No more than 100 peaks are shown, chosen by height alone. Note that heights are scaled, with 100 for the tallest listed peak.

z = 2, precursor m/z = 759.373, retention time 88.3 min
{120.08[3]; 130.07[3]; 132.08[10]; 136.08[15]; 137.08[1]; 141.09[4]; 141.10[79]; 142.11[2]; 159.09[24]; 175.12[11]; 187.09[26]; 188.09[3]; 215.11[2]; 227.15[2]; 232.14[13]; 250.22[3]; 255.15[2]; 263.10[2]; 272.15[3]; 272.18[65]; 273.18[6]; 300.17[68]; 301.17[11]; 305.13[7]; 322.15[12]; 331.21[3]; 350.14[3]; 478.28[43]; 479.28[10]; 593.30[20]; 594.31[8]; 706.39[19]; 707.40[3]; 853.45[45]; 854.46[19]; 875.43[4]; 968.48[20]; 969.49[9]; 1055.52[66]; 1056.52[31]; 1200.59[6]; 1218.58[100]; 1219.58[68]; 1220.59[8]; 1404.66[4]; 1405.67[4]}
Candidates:
1. IWYSDFLDFVGR (99%)
Mods: none
Explained intensity: 82%
Bond coverage: 11 of 11
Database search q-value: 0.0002
Precursor neutral mass: 1516.731 Da
Residues whose order the peaks leave open: none
Peak identities: 175.12 y1, 232.14 y2, 331.21 y3, 478.28 y4, 593.30 y5, 706.39 y6, 853.45 y7, 968.48 y8, 1055.52 y9, 1218.58 y10, 1404.66 y11, 300.17 b2, 215.11 y2-NH3, 272.18 a2, 263.10 int DF, 322.15 int WY-CO, 350.14 int WY, 120.08 immonium F, 136.08 immonium Y, 159.09 immonium W, 137.08 immonium Y iso1, 273.18 a2 iso1, 301.17 b2 iso1, 479.28 y4 iso1, 594.31 y5 iso1, 707.40 y6 iso1, 854.46 y7 iso1, 969.49 y8 iso1, 1056.52 y9 iso1, 1219.58 y10 iso1, 1220.59 y10 iso2, 1405.67 y11 iso1

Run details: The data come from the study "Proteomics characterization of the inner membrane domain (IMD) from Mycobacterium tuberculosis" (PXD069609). This one is from Mycobacterium tuberculosis TBR27. Membrane domains of Mycobacterium tuberculosis were separated by sucrose density gradient into the inner membrane domain (IMD) and the conventional plasma membrane-cell wall fraction (PM-CW). Proteomes were compared in biological triplicates. A separate IP experiment used PyrD-HA to purify IMD vesicles, with wild-type as negative control. Sample conditions: material: inner membrane domain fraction; medium: Middlebrook 7H9 with OADC. Enzyme used for proteolysis: trypsin. What were the spectra measured on? Q Exactive.